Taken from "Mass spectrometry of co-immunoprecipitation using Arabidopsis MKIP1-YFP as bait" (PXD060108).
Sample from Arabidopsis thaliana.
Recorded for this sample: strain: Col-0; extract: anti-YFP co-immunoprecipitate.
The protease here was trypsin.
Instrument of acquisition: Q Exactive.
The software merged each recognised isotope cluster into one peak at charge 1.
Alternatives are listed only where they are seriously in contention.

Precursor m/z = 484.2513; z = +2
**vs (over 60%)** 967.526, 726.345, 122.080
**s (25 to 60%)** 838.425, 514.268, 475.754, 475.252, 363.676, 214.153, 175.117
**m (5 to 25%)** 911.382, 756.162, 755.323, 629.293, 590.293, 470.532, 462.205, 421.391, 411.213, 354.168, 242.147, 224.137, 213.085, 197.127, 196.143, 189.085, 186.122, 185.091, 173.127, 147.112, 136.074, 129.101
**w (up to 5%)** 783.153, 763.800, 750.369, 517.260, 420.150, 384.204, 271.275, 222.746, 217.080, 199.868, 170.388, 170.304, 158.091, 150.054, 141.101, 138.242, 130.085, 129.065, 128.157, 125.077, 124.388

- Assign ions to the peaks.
  175.117 [y1 +R]; 514.268 [y5]; 629.293 [y6 +D]; 726.345 [y7 +P]; 363.676 [y7²⁺]; 242.147 [b2 +QL]; 158.091 [y1-NH3]; 411.213 [y8-H2O²⁺]; 224.137 [b2-H2O]; 590.293 [b6-H2O]; 214.153 [a2]

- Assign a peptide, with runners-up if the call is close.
  QLPDGPNAR, secure

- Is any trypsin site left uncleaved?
  There are none.